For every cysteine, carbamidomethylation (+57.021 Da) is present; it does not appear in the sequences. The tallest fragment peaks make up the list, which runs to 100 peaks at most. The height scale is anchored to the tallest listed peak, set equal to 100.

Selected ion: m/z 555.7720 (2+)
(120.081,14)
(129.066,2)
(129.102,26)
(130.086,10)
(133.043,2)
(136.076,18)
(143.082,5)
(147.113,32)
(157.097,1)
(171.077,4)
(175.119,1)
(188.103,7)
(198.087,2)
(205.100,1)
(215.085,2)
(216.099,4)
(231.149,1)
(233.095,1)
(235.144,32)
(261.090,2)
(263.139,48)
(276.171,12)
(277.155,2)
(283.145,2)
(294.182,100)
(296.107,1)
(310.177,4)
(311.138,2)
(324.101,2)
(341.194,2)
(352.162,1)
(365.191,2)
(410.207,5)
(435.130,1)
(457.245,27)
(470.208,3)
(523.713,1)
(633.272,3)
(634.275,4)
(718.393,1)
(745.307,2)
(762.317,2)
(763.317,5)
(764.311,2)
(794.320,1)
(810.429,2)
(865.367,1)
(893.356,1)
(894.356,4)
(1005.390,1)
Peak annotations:
147.113	y1
718.393	y7
794.320	b7
865.367	b8
129.102	y1-H2O
130.086	y1-NH3
133.043	immonium C(cam)
Peptide candidates:
* (+26.02)-NDHACLGAVK (0.35)

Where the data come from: Organism: Bombyx mori. Experimental condition: material: whole animal; time: egg, freshly laid (white); stage: egg. Peptides were generated by digestion with trypsin. Instrument: Orbitrap Exploris 480; fragmentation: HCD.